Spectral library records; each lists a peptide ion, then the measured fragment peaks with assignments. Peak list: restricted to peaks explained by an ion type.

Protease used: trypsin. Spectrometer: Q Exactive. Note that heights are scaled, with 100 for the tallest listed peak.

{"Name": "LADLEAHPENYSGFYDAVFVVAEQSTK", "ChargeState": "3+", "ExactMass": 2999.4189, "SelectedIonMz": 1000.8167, "mz": [101.07, 110.07, 120.08, 129.10, 130.09, 136.08, 143.12, 147.11, 157.13, 171.11, 177.10, 185.13, 187.07, 201.09, 205.10, 219.15, 247.14, 248.16, 279.10, 286.14, 292.13, 300.16, 329.15, 335.19, 346.21, 350.14, 417.25, 426.17, 428.21, 429.20, 433.21, 445.24, 446.23, 463.25, 483.19, 574.28, 592.30, 663.33, 722.39, 750.38, 762.40, 861.47, 1008.54, 1090.52, 1107.61, 1178.64, 1253.59, 1293.68, 1322.61, 1340.62, 1397.64], "intensity": [6, 11, 100, 7, 6, 70, 5, 9, 10, 5, 8, 10, 5, 6, 9, 15, 17, 8, 18, 5, 5, 23, 7, 21, 9, 13, 5, 6, 5, 4, 5, 4, 14, 17, 4, 9, 27, 52, 15, 27, 59, 39, 62, 8, 19, 11, 19, 7, 4, 7, 34], "ion": ["imm. Q", "imm. H", "imm. F", "y1-H2O", "y1-NH3", "imm. Y", "AV-CO internal", "y1", "a2", "AV internal", "GF-CO internal", "b2", "AD internal", "EA internal", "GF internal", "VF-CO internal", "VF internal", "y2", "YD internal", "DAV internal", "SGF internal", "b3", "AEQ internal", "y3", "VFV internal", "YDA internal", "AVFV internal", "FYD internal", "VAEQ internal", "ADLE internal", "DAVF internal", "y4-H2O", "y4-NH3", "y4", "GFYD internal", "y5-H2O", "y5", "y6", "a7", "b7", "y7", "y8", "y9", "b10", "y10", "y11", "b11", "y12", "b12-H2O", "b12", "b13"]}
Match confidence: near certain, 99%

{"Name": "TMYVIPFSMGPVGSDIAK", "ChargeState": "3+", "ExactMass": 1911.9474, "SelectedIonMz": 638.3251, "mz": [104.05, 120.08, 129.10, 130.09, 136.08, 147.11, 155.08, 157.10, 201.12, 205.10, 217.13, 218.15, 233.10, 235.14, 245.13, 263.14, 287.15, 314.15, 332.16, 396.16, 456.21, 495.22, 590.32, 689.39, 786.43, 843.44], "intensity": [62, 100, 55, 9, 61, 30, 18, 65, 13, 55, 47, 10, 42, 42, 12, 30, 8, 31, 31, 65, 11, 17, 69, 15, 26, 23], "ion": ["imm. M", "imm. F", "y1-H2O", "y1-NH3", "imm. Y", "y1", "GP internal", "VG internal", "y2-NH3", "a2", "PF-CO internal", "y2", "b2", "YV-CO internal", "PF internal", "YV internal", "y6-NH3^2", "PFS-H2O internal", "PFS internal", "b3", "PVGSD internal", "b4", "y6", "y7", "y8", "y9"]}
Match confidence: near certain, 99%

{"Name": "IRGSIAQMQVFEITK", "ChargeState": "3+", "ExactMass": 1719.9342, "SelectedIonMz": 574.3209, "mz": [102.06, 104.05, 120.08, 129.10, 130.09, 147.11, 183.11, 187.14, 197.13, 200.14, 201.12, 215.14, 219.15, 228.13, 230.15, 243.13, 247.14, 248.16, 249.12, 253.17, 260.11, 277.12, 358.17, 361.25, 376.19, 386.25, 414.25, 472.28, 490.29, 499.34, 527.33, 570.38, 598.37, 637.36, 698.43, 726.43, 736.42, 847.46, 857.47, 864.48], "intensity": [13, 59, 70, 37, 19, 28, 14, 21, 7, 14, 5, 21, 12, 10, 10, 7, 15, 48, 8, 13, 13, 46, 6, 16, 21, 5, 19, 7, 16, 58, 51, 59, 64, 33, 43, 100, 28, 20, 14, 9], "ion": ["imm. E", "imm. M", "imm. F", "y1-H2O", "y1-NH3", "y1", "SI-H2O internal", "IT-CO internal", "IT-H2O internal", "QV-CO internal", "SI internal", "IT internal", "VF-CO internal", "QV internal", "y2-H2O", "EI internal", "VF internal", "y2", "FE-CO internal", "b2-NH3", "QM internal", "FE internal", "VFE-H2O internal", "y3", "VFE internal", "a4", "b4", "y4-H2O", "y4", "a5", "b5", "a6", "b6", "y5", "a7", "b7", "y6", "y7-NH3", "b8", "y7"]}
Match confidence: near certain, 99%

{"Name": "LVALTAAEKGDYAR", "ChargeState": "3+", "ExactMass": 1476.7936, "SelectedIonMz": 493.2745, "mz": [102.06, 112.09, 115.09, 136.08, 143.08, 145.10, 155.08, 157.13, 171.11, 173.09, 175.12, 185.13, 185.17, 187.14, 197.13, 201.09, 213.16, 215.14, 240.14, 244.13, 246.16, 258.14, 268.17, 284.20, 286.18, 315.17, 409.22, 410.70, 455.23, 524.25, 532.26, 581.27, 597.81, 709.36, 838.41, 909.45, 980.48, 1064.51, 1081.53, 1265.65], "intensity": [6, 2, 7, 21, 5, 17, 4, 45, 8, 21, 23, 25, 100, 9, 8, 5, 21, 6, 10, 10, 5, 3, 23, 6, 14, 10, 45, 4, 7, 4, 3, 47, 3, 59, 30, 53, 57, 3, 47, 13], "ion": ["imm. E", "imm. R-NH3", "AA-CO internal", "imm. Y", "AA internal", "TA-CO internal", "TA-H2O internal", "AL-CO internal", "VA internal", "TA internal", "y1", "AL internal", "a2", "LT-CO internal", "LT-H2O internal", "AE internal", "b2", "LT internal", "EK-H2O internal", "TAA internal", "y2", "EK internal", "ALT-H2O internal", "b3", "ALT internal", "EKG internal", "y3", "y7-H2O^2", "y8^2", "y4", "y10-H2O^2", "y5", "y11^2", "y6", "y7", "y8", "y9", "y10-NH3", "y10", "y12"]}
Match confidence: near certain, 99%